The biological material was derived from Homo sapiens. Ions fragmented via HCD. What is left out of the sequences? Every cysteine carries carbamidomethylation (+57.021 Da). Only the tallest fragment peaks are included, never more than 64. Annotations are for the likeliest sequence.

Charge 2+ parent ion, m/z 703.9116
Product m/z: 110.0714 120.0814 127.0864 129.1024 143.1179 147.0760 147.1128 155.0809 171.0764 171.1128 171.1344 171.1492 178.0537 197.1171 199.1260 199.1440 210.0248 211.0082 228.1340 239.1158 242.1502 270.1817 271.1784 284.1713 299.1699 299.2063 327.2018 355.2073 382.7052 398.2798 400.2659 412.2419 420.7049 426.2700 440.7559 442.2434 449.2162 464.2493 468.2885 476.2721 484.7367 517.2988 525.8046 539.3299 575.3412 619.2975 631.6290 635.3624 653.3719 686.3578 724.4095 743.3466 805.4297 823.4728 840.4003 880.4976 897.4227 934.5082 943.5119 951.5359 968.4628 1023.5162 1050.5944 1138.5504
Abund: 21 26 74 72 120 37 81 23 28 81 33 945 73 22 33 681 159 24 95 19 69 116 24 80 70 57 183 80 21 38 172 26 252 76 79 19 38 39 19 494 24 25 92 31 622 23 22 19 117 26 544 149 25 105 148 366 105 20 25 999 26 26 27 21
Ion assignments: Imm-H (110.0714), y1-H2O (129.1024), int. VA-CO (143.1179), y1 (147.1128), int. VA (171.1128), int. VV-CO (171.1492), int. VV (199.1440), int. VAG (228.1340), int. VVA (270.1817), y2 (284.1713), int. NAL (299.1699), int. VVAG (327.2018), y3 (355.2073), y8(2+) (412.2419), y9(2+) (440.7559), y4 (468.2885), y10(2+) (476.2721), y11(2+) (525.8046), y5 (539.3299), y12(2+) (575.3412), y6 (653.3719), y7 (724.4095), y8 (823.4728), y9 (880.4976), y10-NH3 (934.5082), y10 (951.5359), y11 (1050.5944)
Match: Q(deam)KVVAGVANALAHK - 0.65 or QKVVAGVANALAHK isolated at M+1 - 0.30
A deamidated peptide is hard to tell from a heavier isotope of the unmodified one.
Precursor neutral mass: 1405.809 Da